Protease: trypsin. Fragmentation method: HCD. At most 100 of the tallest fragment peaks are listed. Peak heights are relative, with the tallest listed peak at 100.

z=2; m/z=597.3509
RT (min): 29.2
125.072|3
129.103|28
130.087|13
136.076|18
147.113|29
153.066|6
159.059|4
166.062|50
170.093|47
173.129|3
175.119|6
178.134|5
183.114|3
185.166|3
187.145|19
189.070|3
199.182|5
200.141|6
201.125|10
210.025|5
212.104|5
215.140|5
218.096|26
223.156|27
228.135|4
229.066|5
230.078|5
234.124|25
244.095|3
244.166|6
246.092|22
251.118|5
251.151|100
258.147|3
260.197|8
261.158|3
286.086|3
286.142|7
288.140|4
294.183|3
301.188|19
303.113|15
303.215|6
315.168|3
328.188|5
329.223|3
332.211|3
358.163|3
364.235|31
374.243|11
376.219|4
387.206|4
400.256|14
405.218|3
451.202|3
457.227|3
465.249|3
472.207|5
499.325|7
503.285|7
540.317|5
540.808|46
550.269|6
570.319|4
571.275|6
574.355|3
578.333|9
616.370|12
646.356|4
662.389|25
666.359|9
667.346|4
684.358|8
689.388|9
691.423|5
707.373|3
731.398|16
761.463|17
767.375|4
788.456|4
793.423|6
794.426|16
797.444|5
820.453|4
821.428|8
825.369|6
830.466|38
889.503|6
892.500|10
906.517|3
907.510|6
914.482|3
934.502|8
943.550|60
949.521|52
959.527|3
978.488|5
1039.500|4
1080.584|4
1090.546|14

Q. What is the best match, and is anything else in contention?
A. IHLVDIENIK
Match confidence: 99%

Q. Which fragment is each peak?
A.
* 251.151 = b2
* 943.550 = y8
* 540.808 = y9++
* 830.466 = y7
* 364.235 = b3
* 147.113 = y1
* 129.103 = y1-H2O
* 223.156 = a2
* 731.398 = y6
* 130.087 = y1-NH3
* 616.370 = y5
* 374.243 = y3
* 578.333 = b5
* 934.502 = b8
* 260.197 = y2
* 503.285 = y4
* 328.188 = internal-LVD
* 472.207 = internal-DIEN
* 691.423 = b6
* 820.453 = b7
* 358.163 = internal-DIE
* 465.249 = internal-HLVD

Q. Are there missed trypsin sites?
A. The peptide contains none.

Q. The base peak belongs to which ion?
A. Peak at m/z 251.151, assigned b2: the first 2 residues (IH), charge 1+.

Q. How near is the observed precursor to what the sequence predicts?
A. m/z calculated: 597.3481. Resulting error: +4.7 ppm.

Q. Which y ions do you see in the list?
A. y1, y2, y3, y4, y5, y6, y7, y8 and y9.